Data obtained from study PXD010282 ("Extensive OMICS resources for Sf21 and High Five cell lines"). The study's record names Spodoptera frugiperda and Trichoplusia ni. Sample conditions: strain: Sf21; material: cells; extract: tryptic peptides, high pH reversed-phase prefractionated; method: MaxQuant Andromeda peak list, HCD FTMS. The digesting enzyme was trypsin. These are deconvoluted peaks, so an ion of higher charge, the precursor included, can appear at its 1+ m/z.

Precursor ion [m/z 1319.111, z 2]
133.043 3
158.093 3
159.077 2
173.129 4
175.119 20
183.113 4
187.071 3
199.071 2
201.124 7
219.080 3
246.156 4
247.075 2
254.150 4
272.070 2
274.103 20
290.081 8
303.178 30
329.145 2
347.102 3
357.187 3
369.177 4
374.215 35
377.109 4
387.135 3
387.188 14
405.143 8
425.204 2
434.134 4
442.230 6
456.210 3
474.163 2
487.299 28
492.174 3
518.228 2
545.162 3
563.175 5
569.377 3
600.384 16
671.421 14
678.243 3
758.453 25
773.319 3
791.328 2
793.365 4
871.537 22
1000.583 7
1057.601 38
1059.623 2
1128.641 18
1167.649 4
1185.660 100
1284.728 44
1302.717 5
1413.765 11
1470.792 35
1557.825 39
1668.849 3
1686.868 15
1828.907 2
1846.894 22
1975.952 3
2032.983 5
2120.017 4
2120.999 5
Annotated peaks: y1 175.119 | y2 246.156 | y3 303.178 | y4 374.215 | y5 487.299 | y6 600.384 | y7 671.421 | y8 758.453 | y9 871.537 | y10 1000.583 | y11 1057.601 | y12 1128.641 | y13 1185.660 | y14 1284.728 | y15 1413.765 | y16 1470.792 | y17 1557.825 | y18 1686.868 | y19 1846.894 | y20 1975.952 | b2 201.124 | b4 387.188 | b5 518.228 | b8 791.328 | y1-NH3 158.093 | y4-NH3 357.187 | y13-H2O 1167.649 | y18-H2O 1668.849 | b2-H2O 183.113 | b3-H2O 254.150 | b4-H2O 369.177 | b8-H2O 773.319 | a2 173.129 | int(SA) 159.077 | int(AD) 187.071 | int(MS) 219.080 | int(DM) 247.075 | int(EC[Carbamidomethyl]-H2O) 272.070 | int(SAD) 274.103 | int(EC[Carbamidomethyl]) 290.081 | int(GEC[Carbamidomethyl]) 347.102 | int(SADM) 405.143 | int(SGEC[Carbamidomethyl]) 434.134 | imm(C(cam)) 133.043
Peptide call: LSADMSGEC[Carbamidomethyl]ESGEVGAGELSALLAGAR
P(correct): 99%
Chemical formula: C106H177N31O43S2
Share of listed intensity explained: 90%
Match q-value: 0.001
From protein: ubiquitinyl hydrolase 1 (LOC118274484, A0A9R0DTM8)
Position in protein: 1332-1358
Protein's organism: Spodoptera frugiperda
Stretches of unproven order: L1-S2, A3-D4, S6-G7